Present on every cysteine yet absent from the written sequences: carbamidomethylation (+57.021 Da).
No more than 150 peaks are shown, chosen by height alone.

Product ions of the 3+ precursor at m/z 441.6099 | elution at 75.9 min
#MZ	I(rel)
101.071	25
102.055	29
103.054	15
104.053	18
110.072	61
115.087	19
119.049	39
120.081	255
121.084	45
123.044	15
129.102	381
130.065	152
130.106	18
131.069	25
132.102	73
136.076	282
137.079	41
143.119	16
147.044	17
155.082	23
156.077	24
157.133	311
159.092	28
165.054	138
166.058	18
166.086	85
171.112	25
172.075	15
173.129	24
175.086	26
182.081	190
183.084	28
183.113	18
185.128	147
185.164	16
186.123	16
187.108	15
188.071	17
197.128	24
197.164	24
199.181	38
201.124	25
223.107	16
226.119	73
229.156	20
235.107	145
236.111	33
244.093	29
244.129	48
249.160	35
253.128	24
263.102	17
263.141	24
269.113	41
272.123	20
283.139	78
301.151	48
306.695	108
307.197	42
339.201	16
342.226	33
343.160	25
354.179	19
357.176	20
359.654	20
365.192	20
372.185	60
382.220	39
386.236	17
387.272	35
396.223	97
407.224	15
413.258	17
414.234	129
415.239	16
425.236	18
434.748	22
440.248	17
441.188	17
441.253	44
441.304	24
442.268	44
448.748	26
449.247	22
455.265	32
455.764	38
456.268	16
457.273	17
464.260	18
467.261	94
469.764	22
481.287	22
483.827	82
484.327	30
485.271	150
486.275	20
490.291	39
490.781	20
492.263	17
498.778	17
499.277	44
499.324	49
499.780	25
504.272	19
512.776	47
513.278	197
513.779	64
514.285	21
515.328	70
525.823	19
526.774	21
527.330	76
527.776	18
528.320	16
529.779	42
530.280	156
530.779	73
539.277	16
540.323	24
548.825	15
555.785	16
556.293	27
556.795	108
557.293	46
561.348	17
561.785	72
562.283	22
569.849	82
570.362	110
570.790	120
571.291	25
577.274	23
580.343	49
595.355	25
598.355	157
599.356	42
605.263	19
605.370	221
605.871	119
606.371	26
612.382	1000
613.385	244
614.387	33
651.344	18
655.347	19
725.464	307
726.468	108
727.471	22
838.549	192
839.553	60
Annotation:
* 101.07 = immonium Q
* 132.10 = y1
* 157.13 = a2
* 185.13 = b2
* 226.12 = PQ internal
* 244.09 = AGD internal
* 244.13 = DK internal
* 301.15 = GDK internal
* 306.70 = y5(2+)
* 307.20 = y5(2+) 13C
* 339.20 = LPQ internal
* 357.18 = b4
* 372.19 = AGDK internal
* 382.22 = PQR internal
* 387.27 = y3
* 414.23 = GDKL internal
* 415.24 = GDKL internal 13C
* 457.27 = a5
* 467.26 = b5-H2O
* 481.29 = PQRV internal
* 483.83 = y8(2+)
* 484.33 = y8(2+) 13C
* 485.27 = b5
* 486.28 = b5 13C
* 515.33 = y4
* 569.85 = y10(2+)
* 570.36 = a6
* 580.34 = b6-H2O
* 595.36 = y5-NH3
* 598.36 = b6
* 599.36 = b6 13C
* 605.37 = y11(2+)
* 605.87 = y11(2+) 13C
* 606.37 = y11(2+) 13C2
* 612.38 = y5
* 613.39 = y5 13C
* 614.39 = y5 13C2
* 725.46 = y6
* 726.47 = y6 13C
* 727.47 = y6 13C2
* 838.55 = y7
* 839.55 = y7 13C
Match: LAGDKLLPQRVL - 99%
Molecular formula: C60H107N17O16 | Precursor error: -0.2 ppm | Matched intensity: 48% | Backbone bonds with an ion: 9 of 11 | Protein match: Moesin (MSN, P26038) | Location: 147-158 | Order taken from the database: G3-D4, R10-V11

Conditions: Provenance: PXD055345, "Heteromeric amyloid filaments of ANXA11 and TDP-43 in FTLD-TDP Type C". The origin of the sample is Homo sapiens. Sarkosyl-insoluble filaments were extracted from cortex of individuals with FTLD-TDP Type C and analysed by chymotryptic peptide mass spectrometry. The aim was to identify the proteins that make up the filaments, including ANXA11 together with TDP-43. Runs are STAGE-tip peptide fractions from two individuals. Conditions of this sample: material: prefrontal cortex, sarkosyl-insoluble filament extract; clinical group: FTLD-TDP type C; extract: sarkosyl-insoluble, chymotrypsin digest; fraction: 2. The proteins were cleaved with chymotrypsin. Spectra were recorded on Q Exactive Plus using HCD fragmentation.